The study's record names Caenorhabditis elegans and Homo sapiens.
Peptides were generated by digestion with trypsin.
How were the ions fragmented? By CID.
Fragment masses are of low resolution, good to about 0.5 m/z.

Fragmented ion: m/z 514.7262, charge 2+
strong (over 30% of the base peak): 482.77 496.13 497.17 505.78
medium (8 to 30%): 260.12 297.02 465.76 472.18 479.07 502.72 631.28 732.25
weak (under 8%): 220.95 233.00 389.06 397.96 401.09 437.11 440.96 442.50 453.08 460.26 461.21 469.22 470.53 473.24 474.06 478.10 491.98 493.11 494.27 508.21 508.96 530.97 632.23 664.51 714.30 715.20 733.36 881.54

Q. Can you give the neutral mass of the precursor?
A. (m/z − 1.00728) × 2 = 1027.438 Da.

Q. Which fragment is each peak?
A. 260.12 is y2; 297.02 is b2; 389.06 is y3; 397.96 is b3; 493.11 is b4-18; 505.78 is parent-18^2+; 631.28 is y5; 632.23 is y5 13C; 714.30 is y6-18; 732.25 is y6; 733.36 is y6 13C

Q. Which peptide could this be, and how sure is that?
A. M[Oxidation]C[Methylthio]TIEELK
Probability: 99%

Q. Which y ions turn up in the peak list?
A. y2, y3, y5 and y6.